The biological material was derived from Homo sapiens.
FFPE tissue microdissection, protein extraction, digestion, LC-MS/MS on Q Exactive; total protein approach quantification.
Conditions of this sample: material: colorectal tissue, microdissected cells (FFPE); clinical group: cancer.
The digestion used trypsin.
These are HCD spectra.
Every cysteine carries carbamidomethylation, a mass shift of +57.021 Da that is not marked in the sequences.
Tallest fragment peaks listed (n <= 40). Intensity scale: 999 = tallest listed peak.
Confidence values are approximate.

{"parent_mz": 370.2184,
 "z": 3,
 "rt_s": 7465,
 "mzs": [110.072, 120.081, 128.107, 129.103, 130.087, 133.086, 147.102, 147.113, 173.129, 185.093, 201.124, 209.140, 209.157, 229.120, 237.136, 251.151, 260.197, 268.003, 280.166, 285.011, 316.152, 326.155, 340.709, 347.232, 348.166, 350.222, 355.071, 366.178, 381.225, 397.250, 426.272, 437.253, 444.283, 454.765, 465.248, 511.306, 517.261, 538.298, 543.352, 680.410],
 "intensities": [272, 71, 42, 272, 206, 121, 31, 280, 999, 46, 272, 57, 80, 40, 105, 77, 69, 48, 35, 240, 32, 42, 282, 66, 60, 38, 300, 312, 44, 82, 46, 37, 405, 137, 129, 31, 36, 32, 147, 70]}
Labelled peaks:
* 147.113 = y1+
* 260.197 = y2+
* 347.232 = y3+
* 444.283 = y4+
* 543.352 = y5+
* 680.410 = y6+
* 340.709 = y6++
* 397.250 = y7++
* 454.765 = y8++
* 511.306 = y9++
* 201.124 = b2+
* 316.152 = b3+
* 129.103 = y1-H2O+
* 130.087 = y1-NH3+
* 426.272 = y4-H2O+
* 173.129 = a2+
* 185.093 = internal PS
* 209.140 = internal HV-CO
* 229.120 = internal LD
* 237.136 = internal HV
* 251.151 = internal LH
* 350.222 = internal LHV
* 366.178 = internal DLH
* 465.248 = internal DLHV
* 110.072 = imm. H
Hits:
  SLDLHVPSLK, probability 99%
Modified residues: none
Theoretical neutral mass: 1107.6288 Da
Precursor error: +4.1 ppm
Intensity explained: 79%
Cleavages seen: 9 of 9
Species: Homo sapiens
Measured neutral mass: 1107.633 Da